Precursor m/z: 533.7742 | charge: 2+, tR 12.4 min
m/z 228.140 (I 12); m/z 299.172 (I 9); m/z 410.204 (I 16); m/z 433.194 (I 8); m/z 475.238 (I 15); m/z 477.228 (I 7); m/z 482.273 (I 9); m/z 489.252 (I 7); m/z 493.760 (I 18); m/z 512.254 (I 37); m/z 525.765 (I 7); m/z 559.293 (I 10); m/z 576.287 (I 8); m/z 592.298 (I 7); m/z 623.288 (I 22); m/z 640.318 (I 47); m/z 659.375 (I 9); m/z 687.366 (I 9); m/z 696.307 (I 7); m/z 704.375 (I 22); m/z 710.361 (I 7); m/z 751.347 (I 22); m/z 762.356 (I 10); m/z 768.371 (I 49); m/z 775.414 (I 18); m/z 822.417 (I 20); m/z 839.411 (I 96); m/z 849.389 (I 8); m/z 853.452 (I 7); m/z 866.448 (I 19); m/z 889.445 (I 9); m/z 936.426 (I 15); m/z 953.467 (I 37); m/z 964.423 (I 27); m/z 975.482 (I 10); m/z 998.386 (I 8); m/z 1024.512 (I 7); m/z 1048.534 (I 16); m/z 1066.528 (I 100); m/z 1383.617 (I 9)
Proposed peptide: LNAQQAFM(ox)K - 99%
Chemical formula: C46H75N13O14S | Calculated monoisotopic mass: 1065.5277 Da | Explained intensity: 46% | Bonds covered: 5 of 8 | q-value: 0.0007 | Precursor neutral mass: 1065.534 Da
Ion assignments: y_7 at 839.411, y_6 at 768.371, y_5 at 640.318, y_4 at 512.254, y_6-CH4SO at 704.375, y_5-NH3 at 623.288, y_6-NH3 at 751.347, y_7-CH4SO at 775.414, b_4-NH3 at 410.204, y_8-NH3 at 936.426, b_3 at 299.172, y_8²⁺ at 477.228

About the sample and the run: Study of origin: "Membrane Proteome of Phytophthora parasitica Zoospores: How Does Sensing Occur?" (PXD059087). The sample material stems from Phytophthora nicotianae. Sample details: material: zoospore flagella membrane fraction; time: zoospore stage; medium: V8 liquid medium, then 2% water agar for 7 days, zoospores released in water; extract: membrane-enriched (Mem-PER), SDS-PAGE gel band in-gel tryptic digest. The sample was digested using trypsin. The peptides were measured on timsTOF Pro.